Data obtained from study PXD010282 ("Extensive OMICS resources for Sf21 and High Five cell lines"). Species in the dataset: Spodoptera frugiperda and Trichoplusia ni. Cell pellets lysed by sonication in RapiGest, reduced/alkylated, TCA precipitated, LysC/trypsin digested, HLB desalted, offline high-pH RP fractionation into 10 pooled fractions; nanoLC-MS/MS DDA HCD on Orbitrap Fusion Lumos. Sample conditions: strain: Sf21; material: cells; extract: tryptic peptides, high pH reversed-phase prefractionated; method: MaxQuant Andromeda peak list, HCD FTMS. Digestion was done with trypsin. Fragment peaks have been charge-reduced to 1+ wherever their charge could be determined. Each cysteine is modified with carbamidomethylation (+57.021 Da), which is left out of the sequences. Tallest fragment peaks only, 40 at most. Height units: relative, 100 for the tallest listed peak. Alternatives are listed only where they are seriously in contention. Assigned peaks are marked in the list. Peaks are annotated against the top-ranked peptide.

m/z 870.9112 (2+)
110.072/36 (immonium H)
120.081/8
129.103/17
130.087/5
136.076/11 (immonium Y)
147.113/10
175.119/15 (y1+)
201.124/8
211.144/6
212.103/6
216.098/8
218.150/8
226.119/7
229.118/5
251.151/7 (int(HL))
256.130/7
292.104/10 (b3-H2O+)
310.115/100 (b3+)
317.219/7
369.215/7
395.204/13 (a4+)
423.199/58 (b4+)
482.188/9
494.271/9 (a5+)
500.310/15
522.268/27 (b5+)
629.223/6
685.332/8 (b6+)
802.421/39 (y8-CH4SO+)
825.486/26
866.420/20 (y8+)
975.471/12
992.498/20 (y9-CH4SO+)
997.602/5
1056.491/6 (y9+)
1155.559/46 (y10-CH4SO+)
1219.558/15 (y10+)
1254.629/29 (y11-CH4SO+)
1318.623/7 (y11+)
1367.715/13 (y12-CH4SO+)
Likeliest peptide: DGHLVYW[Trp->Kynurenin]PGYVM[Oxidation]GAR
Confidence: speculative
Not ruled out: DGHLVYW[Trp->Kynurenin]P[Oxidation]GYVMGAR (speculative)
Precursor neutral mass: 1739.808 Da